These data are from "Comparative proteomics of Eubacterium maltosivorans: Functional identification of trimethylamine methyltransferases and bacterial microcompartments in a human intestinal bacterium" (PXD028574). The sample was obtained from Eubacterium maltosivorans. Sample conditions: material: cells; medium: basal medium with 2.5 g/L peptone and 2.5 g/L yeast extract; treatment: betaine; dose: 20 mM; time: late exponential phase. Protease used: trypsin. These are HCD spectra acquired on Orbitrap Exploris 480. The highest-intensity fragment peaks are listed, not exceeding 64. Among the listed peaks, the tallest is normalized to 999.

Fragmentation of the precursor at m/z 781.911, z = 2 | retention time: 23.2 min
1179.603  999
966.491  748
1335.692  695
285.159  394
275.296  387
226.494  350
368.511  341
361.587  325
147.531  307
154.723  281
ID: VQGVNVTDFQSAAVK
Match probability: 0.90
Chemical formula: C68H111N19O23 | Cleavages seen: 4 of 14 | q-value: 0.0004 | Species: Eubacterium maltosivorans | Order not fixed by the main ion series: V1-Q2, N5-V6, T7-K15
Ions assigned:
1179.603  999 y11
966.491  748 y9
1335.692  695 y13
285.159  394 b3
275.296  387 unassigned
226.494  350 unassigned
368.511  341 unassigned
361.587  325 unassigned
147.531  307 unassigned
154.723  281 unassigned